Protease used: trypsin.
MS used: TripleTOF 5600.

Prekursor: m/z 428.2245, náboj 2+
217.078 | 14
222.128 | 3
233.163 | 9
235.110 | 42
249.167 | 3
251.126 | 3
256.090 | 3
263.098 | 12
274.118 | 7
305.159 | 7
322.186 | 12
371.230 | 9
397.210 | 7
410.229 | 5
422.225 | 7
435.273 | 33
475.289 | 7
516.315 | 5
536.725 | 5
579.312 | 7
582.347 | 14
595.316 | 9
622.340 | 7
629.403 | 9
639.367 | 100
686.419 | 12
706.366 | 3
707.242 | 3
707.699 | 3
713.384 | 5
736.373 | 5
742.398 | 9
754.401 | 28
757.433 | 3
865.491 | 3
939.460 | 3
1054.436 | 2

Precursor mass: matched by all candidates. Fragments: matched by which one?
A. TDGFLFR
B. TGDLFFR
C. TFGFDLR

Answer: A

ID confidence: 0.99
Peak assignments:
y5	639.367
y3	435.273
y6	754.401
b2	217.078
y4	582.347
y2	322.186
y2-NH3	305.159
y5-NH3	622.340
y6-H2O	736.373
b3-H2O	256.090